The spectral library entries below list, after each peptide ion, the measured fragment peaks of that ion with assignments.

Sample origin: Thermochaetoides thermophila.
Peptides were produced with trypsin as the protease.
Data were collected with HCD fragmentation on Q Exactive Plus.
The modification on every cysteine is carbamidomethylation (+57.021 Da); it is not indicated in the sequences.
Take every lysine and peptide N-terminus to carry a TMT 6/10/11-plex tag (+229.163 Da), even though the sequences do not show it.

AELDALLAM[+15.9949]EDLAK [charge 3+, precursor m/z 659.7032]
1026.602  14.9 b8
1022.538  5.4 y7
958.539  10.3 y7-CH4SO
955.565  31.3 b7
951.501  7.2 y6
927.571  2.3 a7
887.502  10.6 y6-CH4SO
842.481  100.0 b6
841.480  3.9
814.490  7.1 a6
804.465  28.9 y5
786.455  6.4 y5-H2O
729.397  74.6 b5
728.394  2.8
701.403  2.2 a5
677.357  3.5
675.423  33.3 y4
638.370  3.9 precursor-CH4SO+++
576.233  2.9
560.396  31.0 y3
543.333  3.4 b3
513.804  4.2
479.773  2.3
478.286  10.2
463.148  6.5 internal-AM[+15.9949]ED
447.312  58.7 y2
446.309  2.3
430.249  3.8 b2
421.744  8.7
399.150  2.3
392.111  9.9 internal-M[+15.9949]ED
376.275  36.7 y1
365.201  4.1
348.121  4.0 internal-AM[+15.9949]E
277.085  8.8 internal-M[+15.9949]E
259.074  2.4 internal-M[+15.9949]E-H2O
230.170  7.7 cleaved tag
219.079  7.8 internal-AM[+15.9949]
202.053  4.4
138.055  6.4
Match confidence: 0.99

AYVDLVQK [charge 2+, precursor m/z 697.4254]
1239.728  64.3
1238.730  54.4
1236.722  51.3
1235.710  14.0
1221.713  6.0
1164.683  20.5
1093.642  29.1 y7
1036.588  6.4
1018.575  16.7 b7
1000.547  48.0
999.543  18.0
930.581  23.8 y6
890.516  36.6 b6
831.515  35.1 y5
806.410  10.8
805.403  8.6
791.449  36.9 b5
716.484  52.9 y4
716.414  7.7
688.922  10.8 precursor-H2O++ isotope
688.423  10.0 precursor-H2O++
678.364  83.1 b4
662.370  5.5
603.402  27.3 y3
587.370  41.2
563.337  19.7 b3
535.343  7.6 a3
504.333  39.5 y2
464.269  34.9 b2
436.275  10.0 a2
393.232  32.9
376.275  34.7 y1
365.237  17.2
301.206  31.9 b1
273.211  13.3 a1
248.179  5.5
230.169  100.0 cleaved tag
173.470  16.1
173.149  7.5
110.071  7.2
Match confidence: 0.99

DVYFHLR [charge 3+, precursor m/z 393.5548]
754.396  8.6 b4
735.393  8.3 y5
726.401  6.8 a4
607.328  52.5 b3
606.325  2.3
579.333  20.3 a3
572.329  40.5 y4
555.303  3.8 y4-NH3
448.197  3.0 internal-YFH
444.264  97.2 b2
443.261  3.2
425.261  59.1 y3
416.269  45.5 a2
408.234  10.6 y3-NH3
398.217  4.2 internal-FHL
390.224  4.0
345.196  100.0 b1
344.193  4.3
288.202  42.7 y2
286.668  4.4 y4++
285.134  15.6 internal-FH
273.212  8.3
271.176  7.0 y2-NH3
268.107  4.1
257.139  4.1 internal-FH-CO
251.150  12.7 internal-HL
231.649  2.2
230.170  5.0 cleaved tag
223.155  10.5 internal-HL-CO
213.134  23.4 y3++
208.639  4.9
175.119  38.8 y1
173.465  4.4
166.061  3.2
158.092  4.1 y1-NH3
156.113  3.0
136.075  89.2 immonium Y
120.080  66.3 immonium F
119.049  2.8
110.071  39.5 immonium H
Match confidence: 0.99

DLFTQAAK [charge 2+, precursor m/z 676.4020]
1197.678  87.9
1194.669  100.0
1193.672  33.1
1179.658  12.1
1177.650  9.8
1122.634  27.8
1007.605  32.5 y7
994.542  11.2
976.528  20.2 b7
919.506  18.8
905.493  38.9 b6
894.522  36.8 y6
848.471  19.2
834.453  40.4 b5
806.456  8.4 a5
777.433  10.8
747.455  58.5 y5
738.407  8.5
706.396  26.6 b4
667.893  25.8 precursor-NH3++
667.393  22.4 precursor-H2O++
654.386  12.9
647.320  24.7
646.409  26.3 y4
644.375  13.3
605.348  50.0 b3
577.353  15.7 a3
533.275  14.5
518.349  40.6 y3
458.280  43.6 b2
447.312  38.1 y2
430.284  13.3 a2
376.275  44.8 y1
345.196  67.9 b1
333.175  10.8
248.180  32.5
230.169  59.9 cleaved tag
173.468  34.8
120.080  10.1 immonium F
110.070  11.3
Match confidence: 0.99

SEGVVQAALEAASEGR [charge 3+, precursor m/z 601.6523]
1102.546  9.0 y11
974.488  36.2 y10
971.534  42.0 b8
954.508  4.2 b8-NH3
903.452  43.2 y9
900.497  28.1 b7
832.414  71.5 y8
829.461  37.7 b6
719.330  100.0 y7
701.401  95.6 b5
701.322  12.1 y7-H2O
700.400  4.3
689.879  6.1
673.407  5.4 a5
590.288  81.6 y6
574.338  18.1
519.251  46.7 y5
503.265  22.0 b3
486.270  16.5
450.752  62.2
448.214  28.5 y4
415.233  43.4
376.275  4.4
361.182  7.5 y3
359.717  4.8
351.204  44.8
314.170  5.2 internal-ALE
301.670  4.2
271.139  4.1 internal-QAA
243.133  10.4 internal-LE
232.140  19.4 y2
228.134  23.5 internal-VQ
215.138  4.7 internal-LE-CO
200.102  8.1 internal-QA
185.128  4.6 internal-AL
175.119  7.4 y1
173.470  4.5
172.108  4.2 internal-QA-CO
157.133  5.3 internal-AL-CO
101.071  6.3 immonium Q
Match confidence: 0.99